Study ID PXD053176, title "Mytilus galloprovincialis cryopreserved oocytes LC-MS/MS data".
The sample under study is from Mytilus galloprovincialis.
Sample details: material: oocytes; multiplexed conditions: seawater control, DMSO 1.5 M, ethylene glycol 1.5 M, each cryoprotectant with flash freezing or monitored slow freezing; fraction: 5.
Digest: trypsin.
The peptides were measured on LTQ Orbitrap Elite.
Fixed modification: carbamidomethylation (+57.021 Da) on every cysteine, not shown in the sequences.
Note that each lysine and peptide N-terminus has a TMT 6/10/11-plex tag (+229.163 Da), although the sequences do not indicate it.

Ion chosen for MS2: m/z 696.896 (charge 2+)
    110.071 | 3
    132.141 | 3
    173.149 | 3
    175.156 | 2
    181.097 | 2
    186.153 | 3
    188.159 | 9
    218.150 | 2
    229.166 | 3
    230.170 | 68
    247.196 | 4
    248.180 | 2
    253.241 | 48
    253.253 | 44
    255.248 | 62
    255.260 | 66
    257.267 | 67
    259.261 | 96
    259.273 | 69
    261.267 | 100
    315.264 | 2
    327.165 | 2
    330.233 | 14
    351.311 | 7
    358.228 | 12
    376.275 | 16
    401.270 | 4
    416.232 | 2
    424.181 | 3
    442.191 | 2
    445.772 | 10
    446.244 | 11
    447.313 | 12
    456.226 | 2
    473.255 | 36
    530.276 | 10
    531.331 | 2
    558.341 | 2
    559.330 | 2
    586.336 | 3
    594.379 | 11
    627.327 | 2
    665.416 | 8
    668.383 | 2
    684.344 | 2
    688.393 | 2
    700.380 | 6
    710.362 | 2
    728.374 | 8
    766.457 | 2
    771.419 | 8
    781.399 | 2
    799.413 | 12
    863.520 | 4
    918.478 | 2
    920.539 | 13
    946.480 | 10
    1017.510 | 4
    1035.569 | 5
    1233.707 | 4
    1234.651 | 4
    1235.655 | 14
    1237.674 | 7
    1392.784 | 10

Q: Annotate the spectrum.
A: intact tag (230.17) | a1 (330.23) | b1 (358.23) | y1 (376.28) | y2 (447.31) | b2-NH3 (456.23) | b2 (473.26) | b3 (530.28) | y3 (594.38) | b4 (627.33) | y4 (665.42) | a5 (700.38) | b5-H2O (710.36) | b5 (728.37) | y5 (766.46) | a6 (771.42) | b6-H2O (781.40) | b6 (799.41) | y6 (863.52) | y7 (920.54) | b7 (946.48) | b8 (1017.51) | y8 (1035.57) | parent (1392.78)

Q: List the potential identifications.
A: QDGPTAFAK, 99%

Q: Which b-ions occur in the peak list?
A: b1, b2, b3, b4, b5, b6, b7 and b8.

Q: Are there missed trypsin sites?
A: There are none.

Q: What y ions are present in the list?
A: y1, y2, y3, y4, y5, y6, y7 and y8.

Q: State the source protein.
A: Pyruvate carboxylase (MGAL_10B041924, A0A8B6G4G5), residues 113 to 121.